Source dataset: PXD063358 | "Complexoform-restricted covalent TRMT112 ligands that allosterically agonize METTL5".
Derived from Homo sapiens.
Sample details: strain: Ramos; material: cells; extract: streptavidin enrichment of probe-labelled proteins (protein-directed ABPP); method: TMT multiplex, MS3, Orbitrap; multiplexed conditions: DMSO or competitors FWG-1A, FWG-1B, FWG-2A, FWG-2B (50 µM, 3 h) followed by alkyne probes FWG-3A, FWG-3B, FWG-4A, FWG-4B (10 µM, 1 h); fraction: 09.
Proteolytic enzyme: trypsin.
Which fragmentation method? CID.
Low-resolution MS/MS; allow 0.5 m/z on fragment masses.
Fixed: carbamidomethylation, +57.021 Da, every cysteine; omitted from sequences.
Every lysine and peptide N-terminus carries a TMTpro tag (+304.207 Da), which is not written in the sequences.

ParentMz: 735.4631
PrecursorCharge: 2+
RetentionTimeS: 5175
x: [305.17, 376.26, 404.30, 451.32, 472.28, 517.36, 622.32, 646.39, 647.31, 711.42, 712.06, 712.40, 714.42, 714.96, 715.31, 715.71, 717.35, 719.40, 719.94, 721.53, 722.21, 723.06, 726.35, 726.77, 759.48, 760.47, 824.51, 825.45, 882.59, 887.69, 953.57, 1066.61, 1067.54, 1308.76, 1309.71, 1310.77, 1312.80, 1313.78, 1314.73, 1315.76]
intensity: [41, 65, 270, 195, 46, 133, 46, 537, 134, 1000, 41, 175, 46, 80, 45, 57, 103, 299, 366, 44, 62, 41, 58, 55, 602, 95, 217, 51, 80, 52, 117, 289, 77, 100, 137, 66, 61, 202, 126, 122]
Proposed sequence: VLEIPYK
Assignment confidence: very strong
Mods: only the fixed ones; Elemental formula: C58[13C]14H118N10[15N]4O17; Theoretical neutral mass: 1468.9150 Da; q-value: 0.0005; Neutral mass: 1468.912 Da
Fragment matches: 451.32 [y1], 711.42 [y3], 824.51 [y4], 953.57 [y5], 1066.61 [y6], 404.30 [b1], 517.36 [b2], 646.39 [b3], 759.48 [b4], 376.26 [a1], 647.31 [b3 isotope], 760.47 [b4 isotope], 825.45 [y4 isotope], 1067.54 [y6 isotope]